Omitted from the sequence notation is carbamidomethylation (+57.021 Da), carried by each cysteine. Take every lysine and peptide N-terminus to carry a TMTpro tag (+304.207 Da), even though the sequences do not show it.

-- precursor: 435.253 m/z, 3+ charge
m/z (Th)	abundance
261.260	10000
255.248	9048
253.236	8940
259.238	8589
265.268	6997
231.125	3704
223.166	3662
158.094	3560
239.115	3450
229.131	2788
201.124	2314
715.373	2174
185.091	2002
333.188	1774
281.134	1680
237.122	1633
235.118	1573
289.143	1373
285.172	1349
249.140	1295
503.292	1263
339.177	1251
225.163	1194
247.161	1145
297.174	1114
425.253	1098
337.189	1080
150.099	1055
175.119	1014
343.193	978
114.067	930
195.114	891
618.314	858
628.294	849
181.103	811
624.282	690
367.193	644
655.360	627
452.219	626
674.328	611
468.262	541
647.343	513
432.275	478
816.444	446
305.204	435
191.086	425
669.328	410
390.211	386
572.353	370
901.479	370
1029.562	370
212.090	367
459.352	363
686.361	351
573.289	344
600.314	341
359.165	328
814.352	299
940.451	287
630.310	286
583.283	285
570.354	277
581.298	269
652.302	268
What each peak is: y1-NH3 (158.094) | y1 (175.119) | y2-NH3 (229.131) | y3 (333.188) | y4 (390.211) | y5 (503.292) | b2-NH3 (572.353) | y6-H2O (600.314) | y6 (618.314) | y7 (715.373)
Peptide: QRPDLGSAR
Match probability: 0.90
Chemical formula: C48[13C]7H95N17[15N]2O17; Neutral mass: 1302.737 Da; Order not fixed by the main ion series: Q1-R2, S7-A8

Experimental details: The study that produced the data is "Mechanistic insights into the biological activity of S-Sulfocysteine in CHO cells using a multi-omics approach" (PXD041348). Organism of origin: Cricetulus griseus. The sample: run type: fraction series; strain: CHO-K1 GS; material: cells; extract: tryptic peptides, high pH reversed-phase fraction; fraction: fraction 2. Enzyme: trypsin. The instrument in this experiment was timsTOF Pro.